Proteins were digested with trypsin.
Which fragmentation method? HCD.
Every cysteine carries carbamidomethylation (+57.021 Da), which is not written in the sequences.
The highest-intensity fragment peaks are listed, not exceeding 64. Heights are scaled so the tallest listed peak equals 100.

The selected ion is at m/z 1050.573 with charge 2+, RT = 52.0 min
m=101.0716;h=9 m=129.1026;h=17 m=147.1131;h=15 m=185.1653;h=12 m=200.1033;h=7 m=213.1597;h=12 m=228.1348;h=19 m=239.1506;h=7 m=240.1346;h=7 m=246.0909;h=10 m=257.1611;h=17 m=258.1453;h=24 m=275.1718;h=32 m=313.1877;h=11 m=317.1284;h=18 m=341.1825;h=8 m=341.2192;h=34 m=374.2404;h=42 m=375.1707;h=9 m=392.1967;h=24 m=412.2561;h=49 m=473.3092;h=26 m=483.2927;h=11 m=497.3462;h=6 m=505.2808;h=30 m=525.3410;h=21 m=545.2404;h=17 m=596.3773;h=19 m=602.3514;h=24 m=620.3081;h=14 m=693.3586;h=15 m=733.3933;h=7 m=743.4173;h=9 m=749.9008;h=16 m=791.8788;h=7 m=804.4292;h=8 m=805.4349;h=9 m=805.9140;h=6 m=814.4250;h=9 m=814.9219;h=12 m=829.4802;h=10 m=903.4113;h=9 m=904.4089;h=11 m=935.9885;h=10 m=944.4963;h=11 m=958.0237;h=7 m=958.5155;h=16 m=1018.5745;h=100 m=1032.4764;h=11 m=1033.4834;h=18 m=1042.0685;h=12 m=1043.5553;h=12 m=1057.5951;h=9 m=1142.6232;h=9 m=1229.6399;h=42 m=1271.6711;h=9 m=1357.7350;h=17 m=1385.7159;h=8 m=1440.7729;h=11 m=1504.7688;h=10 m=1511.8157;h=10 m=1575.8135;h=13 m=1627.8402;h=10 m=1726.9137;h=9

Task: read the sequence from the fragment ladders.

From precursor m/z 1050.573 and charge 2+, the neutral mass comes to 2099.131 Da.

For the y series, read from the C-terminus and start from water plus a proton (19.018):
y1 147.1131: +128.0953 = K
y2 275.1718: +128.0587 = Q
y3 374.2404: +99.0686 = V
y4 473.3092: +99.0688 = V
y5 602.3514: +129.0422 = E
y7 829.4802: +227.1288 = perhaps A + R, or L/I + N, or Q + V (order unknown)
y8 958.5155: +129.0353 = E
y9 1057.5951: +99.0796 = V
y11 1229.6399: +172.0448 = perhaps D + G (order unknown)
y12 1357.7350: +128.0951 = K
y13 1504.7688: +147.0338 = M(+15.99)
y14 1575.8135: +71.0447 = A
Delta mass, final y ion to intact peptide (MH+): 524.33 = a stretch that the mass alone does not identify

b ions: N-terminus first, starting mass one proton (1.007):
b2 213.1597: +212.1524 = perhaps L/I + V (order unknown)
b3 341.2192: +128.0595 = Q
b4 412.2561: +71.0369 = A
b5 525.3410: +113.0849 = L/I
b6 596.3773: +71.0363 = A
b7 743.4173: +147.0400 = M(+15.99)
b? 1043.5553: +300.1380 = perhaps H + Y, or N + W (order unknown)
b? 1142.6232: +99.0679 = V
b? 1271.6711: +129.0479 = E
b? 1385.7159: +114.0448 = N
b? 1627.8402: +242.1243 = perhaps E + L/I, or K + N (order unknown)
b? 1726.9137: +99.0735 = V
Taking water and the last b ion from MH+ leaves 355.21 = a stretch that the mass alone does not identify

Across the two ladders, b 1385.7159 to the complement of y 602.3514: 113.08 = L/I

Putting the steps together: [212.1524 Da]QALAM(+15.99)K[172.0448 Da]VENLEVVQK. This is not a full sequence. Each L may be isoleucine.

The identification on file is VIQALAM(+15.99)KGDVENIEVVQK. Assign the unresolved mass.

Gap 212.1524 -> VI (212.152)
Gap 172.0448 -> GD (172.048)
Peptide mass: 2099.130 Da (calculated).

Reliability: 99%
Fragment ions: 147.1131: y1, 275.1718: y2, 374.2404: y3, 473.3092: y4, 602.3514: y5, 829.4802: y7, 958.5155: y8, 1057.5951: y9, 1229.6399: y11, 1357.7350: y12, 1504.7688: y13, 1575.8135: y14, 944.4963: y17^2+, 213.1597: b2, 341.2192: b3, 412.2561: b4, 525.3410: b5, 596.3773: b6, 743.4173: b7, 1043.5553: b10, 1142.6232: b11, 1271.6711: b12, 1385.7159: b13, 693.3586: b13^2+, 749.9008: b14^2+, 1627.8402: b15, 814.4250: b15^2+, 1726.9137: b16, 129.1026: y1-H2O, 257.1611: y2-H2O, 258.1453: y2-NH3, 1440.7729: y13-CH4SO, 1511.8157: y14-CH4SO, 935.9885: y17-NH3^2+, 805.9140: b15-NH3^2+, 185.1653: a2, 497.3462: a5, 1018.5745: p-CH4SO^2+, 1042.0685: p-NH3^2+, 200.1033: QA internal, 228.1348: NI internal, 313.1877: IQA internal, 101.0716: imm Q, 814.9219: b15^2+ M+1